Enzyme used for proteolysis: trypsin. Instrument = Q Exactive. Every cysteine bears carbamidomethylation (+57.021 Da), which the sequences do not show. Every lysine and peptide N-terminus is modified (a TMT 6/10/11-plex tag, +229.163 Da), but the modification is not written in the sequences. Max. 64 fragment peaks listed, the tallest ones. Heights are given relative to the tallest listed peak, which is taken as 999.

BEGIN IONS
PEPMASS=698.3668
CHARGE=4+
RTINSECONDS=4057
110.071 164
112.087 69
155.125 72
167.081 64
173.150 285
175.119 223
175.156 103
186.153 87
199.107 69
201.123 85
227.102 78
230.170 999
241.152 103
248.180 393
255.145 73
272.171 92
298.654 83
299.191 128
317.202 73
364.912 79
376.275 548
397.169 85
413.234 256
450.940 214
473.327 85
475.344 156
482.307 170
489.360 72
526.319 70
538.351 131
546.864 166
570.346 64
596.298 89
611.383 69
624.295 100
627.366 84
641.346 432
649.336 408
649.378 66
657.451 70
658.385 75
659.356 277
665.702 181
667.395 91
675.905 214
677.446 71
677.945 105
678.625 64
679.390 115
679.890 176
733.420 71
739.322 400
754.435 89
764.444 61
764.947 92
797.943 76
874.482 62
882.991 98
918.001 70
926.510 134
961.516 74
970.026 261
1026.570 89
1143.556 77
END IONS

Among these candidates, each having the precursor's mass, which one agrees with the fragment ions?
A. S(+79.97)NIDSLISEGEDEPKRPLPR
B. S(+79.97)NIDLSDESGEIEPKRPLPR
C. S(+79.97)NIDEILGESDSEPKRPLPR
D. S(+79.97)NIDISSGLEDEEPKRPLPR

D. Counting the matched b and y ions gives 12 for A, 12 for B, 10 for C and 17 for D.

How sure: 0.99
Peak assignments:
ion	m/z
y1+	175.12
y2+	272.17
y4+	482.31
y7++	546.86
y7+++	364.91
y8++	611.38
y9++	675.91
y9+++	450.94
y10++	733.42
y11++	797.94
y13++	882.99
y14++	926.51
y15++	970.03
y16++	1026.57
b1+	397.17
b3+	624.30
b4+	739.32
y2-NH3+	255.15
y7-NH3++	538.35
y9-NH3++	667.40
y13-NH3++	874.48
y14-NH3++	918.00
y15-NH3++	961.52
b2-H3PO4+	413.23
b3-H3PO4+	526.32
b4-H3PO4+	641.35
b5-H3PO4+	754.44
a3+	596.30
internal EP-CO	199.11
internal IS	201.12
internal EP	227.10
Imm-R-NH3	112.09
tag ion	230.17